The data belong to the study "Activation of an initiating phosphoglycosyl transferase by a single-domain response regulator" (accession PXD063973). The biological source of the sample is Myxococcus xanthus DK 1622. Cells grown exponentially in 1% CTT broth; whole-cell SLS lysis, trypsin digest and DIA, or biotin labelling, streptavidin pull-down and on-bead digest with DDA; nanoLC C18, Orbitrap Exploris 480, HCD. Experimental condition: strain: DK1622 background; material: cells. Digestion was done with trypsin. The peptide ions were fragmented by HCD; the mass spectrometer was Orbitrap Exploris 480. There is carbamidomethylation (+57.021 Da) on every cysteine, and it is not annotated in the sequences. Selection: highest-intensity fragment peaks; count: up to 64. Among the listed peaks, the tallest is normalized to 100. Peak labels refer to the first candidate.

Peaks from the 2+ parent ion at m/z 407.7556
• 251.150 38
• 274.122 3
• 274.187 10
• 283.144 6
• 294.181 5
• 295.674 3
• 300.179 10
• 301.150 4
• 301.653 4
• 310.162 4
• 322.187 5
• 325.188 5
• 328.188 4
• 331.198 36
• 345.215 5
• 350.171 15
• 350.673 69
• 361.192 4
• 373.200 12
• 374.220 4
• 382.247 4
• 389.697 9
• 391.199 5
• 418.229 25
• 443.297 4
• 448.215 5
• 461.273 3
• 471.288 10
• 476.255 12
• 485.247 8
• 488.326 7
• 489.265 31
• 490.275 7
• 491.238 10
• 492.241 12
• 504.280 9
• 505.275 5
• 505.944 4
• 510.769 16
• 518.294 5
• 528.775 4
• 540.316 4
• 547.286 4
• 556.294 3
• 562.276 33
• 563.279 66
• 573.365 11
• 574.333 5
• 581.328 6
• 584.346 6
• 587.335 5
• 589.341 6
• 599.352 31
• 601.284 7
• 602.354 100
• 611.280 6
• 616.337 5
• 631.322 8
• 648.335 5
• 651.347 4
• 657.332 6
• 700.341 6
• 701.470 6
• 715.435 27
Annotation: 331.20 y3 +PSK, 418.23 y4 +S, 489.27 y5 +A, 602.35 y6 +L, 715.44 y7 +L
Proposed sequence: VLLASPSK, 99%
Modified residues: none
Precursor mass error: +0.8 ppm
Intensity explained: 27%
Bond coverage: 5 of 7
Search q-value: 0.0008
Organism: Myxococcus xanthus
Order not fixed by the main ion series: P6-K8